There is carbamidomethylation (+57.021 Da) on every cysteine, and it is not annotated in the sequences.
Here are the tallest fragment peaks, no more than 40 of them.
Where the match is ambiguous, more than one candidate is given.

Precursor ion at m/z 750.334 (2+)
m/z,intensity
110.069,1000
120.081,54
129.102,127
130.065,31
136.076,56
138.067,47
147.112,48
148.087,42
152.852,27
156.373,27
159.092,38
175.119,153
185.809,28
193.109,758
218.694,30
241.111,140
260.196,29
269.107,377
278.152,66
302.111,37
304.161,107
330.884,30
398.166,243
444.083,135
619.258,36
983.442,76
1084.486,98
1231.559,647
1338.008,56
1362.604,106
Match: HMFTNTATYEER - very strong
Mods: none
Molecular formula: C64H94N18O22S
Calculated mass: 1498.6511 Da
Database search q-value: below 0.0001
Measured neutral mass: 1498.653 Da
Interpreted peaks: Imm-H 110.07 | Imm-F 120.08 | Imm-Y 136.08 | y1 175.12 | a2 241.11 | b2 269.11 | y2 304.16 | b3-H2O 398.17 | y8 983.44 | y9 1084.49 | y10 1231.56 | y11 1362.60

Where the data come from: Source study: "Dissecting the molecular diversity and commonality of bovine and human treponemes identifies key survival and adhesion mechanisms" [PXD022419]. Experimental condition: material: cell pellet. Digestion was done with trypsin. Instrument used: Q Exactive.